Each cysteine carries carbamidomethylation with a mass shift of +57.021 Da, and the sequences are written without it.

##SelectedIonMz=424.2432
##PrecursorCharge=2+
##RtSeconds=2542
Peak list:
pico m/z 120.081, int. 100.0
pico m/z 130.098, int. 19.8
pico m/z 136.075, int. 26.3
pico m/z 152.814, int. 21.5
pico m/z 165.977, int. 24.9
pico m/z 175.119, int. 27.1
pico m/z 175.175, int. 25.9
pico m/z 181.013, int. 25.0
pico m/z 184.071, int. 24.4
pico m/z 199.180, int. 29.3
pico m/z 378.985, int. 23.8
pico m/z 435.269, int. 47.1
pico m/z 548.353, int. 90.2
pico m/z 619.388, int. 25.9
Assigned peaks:
175.119  y1
435.269  y3
548.353  y4
619.388  y5
120.081  F immonium
Proposed peptide: NNAIFLR
Confidence in the match: 0.98
PTMs: none; Theoretical neutral mass: 846.4712 Da; Explained intensity: 57%; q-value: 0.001; From protein: CotO family spore coat protein (PV946_10690, A0AAP4DID0); Precursor neutral mass: 846.472 Da

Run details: organism=Bacillus amyloliquefaciens. Sample conditions: strain: Ba168 (CGMCC 6462); material: culture supernatant proteins; medium: inorganic nitrogen medium (glucose, ammonium sulfate); time: 72 h; extract: ammonium sulfate precipitate, tryptic digest. Digestion protease: trypsin. Run on Q Exactive.